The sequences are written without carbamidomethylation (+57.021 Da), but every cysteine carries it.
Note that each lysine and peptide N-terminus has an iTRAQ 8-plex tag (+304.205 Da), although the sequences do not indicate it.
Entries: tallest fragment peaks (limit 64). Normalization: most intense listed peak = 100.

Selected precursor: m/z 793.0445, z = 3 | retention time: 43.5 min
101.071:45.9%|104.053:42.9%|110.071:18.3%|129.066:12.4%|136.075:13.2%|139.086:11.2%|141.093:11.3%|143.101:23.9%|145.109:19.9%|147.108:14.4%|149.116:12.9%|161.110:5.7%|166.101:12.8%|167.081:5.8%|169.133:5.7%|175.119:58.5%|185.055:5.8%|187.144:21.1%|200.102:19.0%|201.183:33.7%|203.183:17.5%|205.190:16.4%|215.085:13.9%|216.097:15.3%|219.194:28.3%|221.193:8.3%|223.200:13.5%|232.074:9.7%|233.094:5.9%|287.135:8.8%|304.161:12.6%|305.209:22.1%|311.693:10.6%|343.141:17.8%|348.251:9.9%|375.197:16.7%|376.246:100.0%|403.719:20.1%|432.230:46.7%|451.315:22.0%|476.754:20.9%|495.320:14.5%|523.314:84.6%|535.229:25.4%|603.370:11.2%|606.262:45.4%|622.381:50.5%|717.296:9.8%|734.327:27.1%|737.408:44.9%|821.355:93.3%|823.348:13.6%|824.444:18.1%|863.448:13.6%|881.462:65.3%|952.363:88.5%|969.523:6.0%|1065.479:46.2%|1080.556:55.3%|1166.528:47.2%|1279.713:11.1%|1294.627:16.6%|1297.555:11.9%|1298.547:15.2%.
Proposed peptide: AFVDSGAQMTIMSQACAER
Probability: 0.99
Could also be: none found
Formula: C91[13C]7H161N28[15N]O33S3
Calculated mass: 2376.1179 Da
Precursor mass error: -2.6 ppm
Share of listed intensity explained: 63%
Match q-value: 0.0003
Neutral mass: 2376.112 Da
Stretches of unproven order: A7-Q8, I11-M12
Fragment annotation: 101.071: imm Q, 104.053: imm M, 129.066: internal GA, 175.119: y1, 200.102: internal AQ, 215.085: internal MT-H2O, 216.097: internal SQ, 232.074: internal AC, 233.094: internal MT, 287.135: y2-NH3, 304.161: y2, 348.251: a1, 375.197: y3, 376.246: b1, 495.320: a2, 523.314: b2, 535.229: y4, 606.262: y5, 622.381: b3, 717.296: y6-NH3, 734.327: y6, 737.408: b4, 821.355: y7, 824.444: b5, 863.448: b6-H2O, 881.462: b6, 1065.479: y9, 1080.556: b8, 1166.528: y10, 1294.627: b10-H2O, 1297.555: y11

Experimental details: Protease used: trypsin. Acquisition was done on Q Exactive.